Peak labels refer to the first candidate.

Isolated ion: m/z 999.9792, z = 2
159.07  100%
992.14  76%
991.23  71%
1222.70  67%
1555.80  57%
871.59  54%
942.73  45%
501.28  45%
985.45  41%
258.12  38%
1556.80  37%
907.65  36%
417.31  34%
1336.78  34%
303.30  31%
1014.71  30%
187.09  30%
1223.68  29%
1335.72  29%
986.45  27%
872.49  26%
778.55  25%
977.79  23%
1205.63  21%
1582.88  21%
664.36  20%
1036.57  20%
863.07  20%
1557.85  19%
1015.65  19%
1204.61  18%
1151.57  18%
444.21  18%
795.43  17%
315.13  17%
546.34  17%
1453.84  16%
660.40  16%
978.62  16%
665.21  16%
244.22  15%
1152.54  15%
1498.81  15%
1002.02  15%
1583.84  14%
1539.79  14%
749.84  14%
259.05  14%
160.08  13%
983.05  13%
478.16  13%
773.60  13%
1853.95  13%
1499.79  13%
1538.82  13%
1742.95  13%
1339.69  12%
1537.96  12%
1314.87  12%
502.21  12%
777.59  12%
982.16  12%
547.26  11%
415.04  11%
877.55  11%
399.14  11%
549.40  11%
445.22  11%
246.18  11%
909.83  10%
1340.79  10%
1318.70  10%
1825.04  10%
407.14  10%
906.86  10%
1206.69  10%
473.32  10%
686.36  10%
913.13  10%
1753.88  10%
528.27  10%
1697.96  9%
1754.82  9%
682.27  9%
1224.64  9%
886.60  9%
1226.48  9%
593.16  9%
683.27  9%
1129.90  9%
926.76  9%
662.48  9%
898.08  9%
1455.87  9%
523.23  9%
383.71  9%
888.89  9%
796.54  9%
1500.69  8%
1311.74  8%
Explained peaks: y2 +VK 246.18 | y3 +G 303.30 | y4 +N 417.31 | y5 +E 546.34 | y6 +N 660.40 | y7 +L 773.60 | y8 +I 886.60 | y9 +Q 1014.71 | y10 +D[Cation:Na] 1151.57 | y11 +A 1222.70 | y12 +I 1335.72 | y13 +Y 1498.81 | y14 +G 1555.80 | y14^2+ 778.55 | y15^2+ +W 871.59 | y17^2+ +AA 942.73 | b2 +DA 187.09 | b3 +A 258.12 | b4 +W 444.21 | b5 +G 501.28 | b6 +Y 664.36 | b9 +IAD[Cation:Na] 985.45 | b11 +QI 1226.48 | b12 +L 1339.69 | b13 +N 1453.84 | b14 +E 1582.88 | b16 +NG 1753.88 | y11-H2O 1204.61 | y11-NH3 1205.63 | y12-NH3 1318.70 | a5 473.32 | a12 1311.74 | precursor-H2O^2+ 991.23 | b5 isotope 502.21 | b9 isotope 986.45 | y9 isotope 1015.65 | y10 isotope 1152.54 | y11-NH3 isotope 1206.69 | y11 isotope 1223.68 | b12 isotope 1340.79 | y13 isotope 1499.79 | y14 isotope 1556.80 | b14 isotope 1583.84 | b16 isotope 1754.82
Proposed peptide: DAAWGYIADQILNENGVK and a sodium ion in place of a proton (+21.982 Da), position not fixed by the fragments (90%)
Protein match: Extracellular solute-binding protein family 1 (Ccel_2112, B8I424)
Protein positions: 339-356
Protein's organism: Ruminiclostridium cellulolyticum
Neutral mass: 1997.944 Da

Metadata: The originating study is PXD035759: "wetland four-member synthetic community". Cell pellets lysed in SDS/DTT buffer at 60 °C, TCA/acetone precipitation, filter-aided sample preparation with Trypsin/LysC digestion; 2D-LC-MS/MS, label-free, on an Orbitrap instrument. Experimental condition: organism: Ruminiclostridium cellulolyticum + Desulfovibrio vulgaris + Methanospirillum hungatei + Methanosaeta concilii; strain: H10 + Hildenborough + JF-1 + GP6; material: cells (quad-culture cell pellet); medium: modified VM medium with 10 g/L cellulose. The digest was prepared with trypsin. The instrument in this experiment was LTQ Orbitrap Elite; ions were fragmented by HCD. Low-resolution MS/MS; allow 0.5 m/z on fragment masses.